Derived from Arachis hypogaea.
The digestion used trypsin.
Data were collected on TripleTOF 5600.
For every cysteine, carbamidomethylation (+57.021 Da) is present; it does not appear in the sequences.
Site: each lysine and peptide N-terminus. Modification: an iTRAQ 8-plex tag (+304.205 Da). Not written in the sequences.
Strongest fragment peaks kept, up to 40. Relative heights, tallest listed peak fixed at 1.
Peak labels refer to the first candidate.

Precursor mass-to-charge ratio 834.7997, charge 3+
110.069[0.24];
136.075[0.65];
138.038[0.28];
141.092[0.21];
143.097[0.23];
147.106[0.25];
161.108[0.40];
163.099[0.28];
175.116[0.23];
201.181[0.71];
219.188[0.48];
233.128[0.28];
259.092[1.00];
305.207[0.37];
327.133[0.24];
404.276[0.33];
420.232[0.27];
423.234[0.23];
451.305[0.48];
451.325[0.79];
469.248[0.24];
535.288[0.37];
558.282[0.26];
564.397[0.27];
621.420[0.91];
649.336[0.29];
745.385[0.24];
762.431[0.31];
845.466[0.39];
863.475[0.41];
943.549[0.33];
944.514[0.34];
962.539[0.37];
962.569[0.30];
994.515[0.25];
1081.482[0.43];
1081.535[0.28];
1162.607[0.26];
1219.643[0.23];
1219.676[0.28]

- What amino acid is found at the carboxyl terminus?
  Lysine, symbol K.

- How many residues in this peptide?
  Residues: 18.

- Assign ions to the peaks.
  451.325 is y(1), 564.397 is y(2), 621.420 is y(3), 649.336 is b(3), 745.385 is b(4)-17, 762.431 is b(4), 845.466 is b(5)-18, 863.475 is b(5), 944.514 is b(6)-18, 962.539 is b(6), 1162.607 is b(8), 1219.643 is b(9)

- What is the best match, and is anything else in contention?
  TENLTVAEGVESTFVGLK
Confidence: 99%